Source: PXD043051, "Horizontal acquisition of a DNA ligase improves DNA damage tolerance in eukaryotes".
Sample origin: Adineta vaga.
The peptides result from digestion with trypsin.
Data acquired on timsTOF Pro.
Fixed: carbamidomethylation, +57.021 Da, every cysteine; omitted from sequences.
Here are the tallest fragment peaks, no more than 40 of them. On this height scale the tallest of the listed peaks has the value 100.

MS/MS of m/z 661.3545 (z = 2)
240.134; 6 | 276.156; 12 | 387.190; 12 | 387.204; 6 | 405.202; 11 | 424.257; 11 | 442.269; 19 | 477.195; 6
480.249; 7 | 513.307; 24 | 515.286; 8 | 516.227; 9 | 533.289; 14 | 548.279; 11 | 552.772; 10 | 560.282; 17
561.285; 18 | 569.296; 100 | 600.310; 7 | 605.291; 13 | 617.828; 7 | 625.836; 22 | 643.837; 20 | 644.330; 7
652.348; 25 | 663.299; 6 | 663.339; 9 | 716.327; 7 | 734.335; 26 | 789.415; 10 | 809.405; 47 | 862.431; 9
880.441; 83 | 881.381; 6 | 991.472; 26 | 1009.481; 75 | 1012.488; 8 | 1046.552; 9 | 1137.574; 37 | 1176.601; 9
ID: ALKEAFEKEEK
Chance of being right: 99%
Formula: C59H96N14O20
Monoisotopic mass: 1320.6925 Da
Matched intensity: 76%
Observed mass: 1320.694 Da
Fragment matches: {"276.156": "y2", "387.190": "y3-18", "405.202": "y3", "424.257": "b4-18", "442.269": "b4", "477.195": "int EAFE", "513.307": "b5", "515.286": "y4-18", "533.289": "y4", "560.282": "y9-18(2+)", "569.296": "y9(2+)", "625.836": "y10(2+)", "644.330": "y5-18", "652.348": "precursor-18(2+)", "789.415": "b7", "809.405": "y6", "862.431": "y7-18", "880.441": "y7", "991.472": "y8-18", "1009.481": "y8", "1046.552": "b9", "1137.574": "y9"}